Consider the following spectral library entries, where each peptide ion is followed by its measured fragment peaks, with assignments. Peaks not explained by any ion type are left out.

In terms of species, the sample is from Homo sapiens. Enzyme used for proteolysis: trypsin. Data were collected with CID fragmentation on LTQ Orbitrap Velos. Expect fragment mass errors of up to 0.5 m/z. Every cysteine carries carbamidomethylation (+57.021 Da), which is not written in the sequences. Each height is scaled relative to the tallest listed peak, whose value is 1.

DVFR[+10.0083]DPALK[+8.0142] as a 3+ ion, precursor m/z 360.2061
[
ion 187.1: 0.188 "a2"
ion 215.1: 0.064 "b2"
ion 432.9: 1.000 "y7^2+"
ion 436.3: 0.083 "y4"
ion 437.4: 0.015 "y4 isotope"
]
Certainty: probable, 95%

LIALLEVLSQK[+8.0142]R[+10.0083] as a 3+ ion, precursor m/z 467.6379
[
ion 199.1: 0.057 "a2"
ion 227.2: 0.039 "b2"
ion 318.2: 0.039 "b6-H2O^2+"
ion 431.3: 0.021 "y3-H2O"
ion 433.4: 0.021 "b8^2+"
ion 495.8: 0.043 "y8^2+"
ion 587.9: 1.000 "y10^2+"
ion 644.3: 0.035 "y11^2+"
]
Certainty: secure, 99%